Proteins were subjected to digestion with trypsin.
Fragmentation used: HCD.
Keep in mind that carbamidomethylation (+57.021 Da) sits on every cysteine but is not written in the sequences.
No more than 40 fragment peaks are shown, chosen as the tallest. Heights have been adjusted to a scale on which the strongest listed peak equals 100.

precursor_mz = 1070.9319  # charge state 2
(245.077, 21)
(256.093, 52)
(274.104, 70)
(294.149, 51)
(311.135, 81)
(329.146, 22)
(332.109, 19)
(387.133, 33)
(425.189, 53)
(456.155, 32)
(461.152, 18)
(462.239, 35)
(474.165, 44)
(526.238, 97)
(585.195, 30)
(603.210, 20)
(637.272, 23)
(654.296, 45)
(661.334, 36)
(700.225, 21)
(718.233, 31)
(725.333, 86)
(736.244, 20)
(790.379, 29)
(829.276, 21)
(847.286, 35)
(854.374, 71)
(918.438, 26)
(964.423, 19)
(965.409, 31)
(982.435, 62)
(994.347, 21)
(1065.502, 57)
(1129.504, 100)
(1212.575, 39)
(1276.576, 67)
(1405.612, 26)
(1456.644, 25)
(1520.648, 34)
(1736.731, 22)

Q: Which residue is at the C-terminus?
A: Residue: lysine (K).

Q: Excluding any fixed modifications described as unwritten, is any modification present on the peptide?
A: Yes. Present: oxidation on M17.

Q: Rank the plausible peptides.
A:
1) EGSMSEDEFFQEAQTMM[Oxidation]K	probable

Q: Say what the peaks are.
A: 245.077 -> int ED; 256.093 -> b3-H2O; 274.104 -> b3; 294.149 -> y2; 311.135 -> int QEA-H2O; 329.146 -> int QEA; 332.109 -> int SED; 387.133 -> b4-H2O; 425.189 -> y3; 461.152 -> int SEDE; 462.239 -> y4-CH4SO; 474.165 -> b5-H2O; 526.238 -> y4; 603.210 -> b6-H2O; 637.272 -> y5-NH3; 654.296 -> y5; 661.334 -> y6-CH4SO; 718.233 -> b7-H2O; 725.333 -> y6; 736.244 -> b7; 790.379 -> y7-CH4SO; 847.286 -> b8-H2O; 854.374 -> y7; 918.438 -> y8-CH4SO; 964.423 -> y8-H2O; 965.409 -> y8-NH3; 982.435 -> y8; 994.347 -> b9-H2O; 1065.502 -> y9-CH4SO; 1129.504 -> y9; 1212.575 -> y10-CH4SO; 1276.576 -> y10; 1405.612 -> y11; 1456.644 -> y12-CH4SO; 1520.648 -> y12; 1736.731 -> y14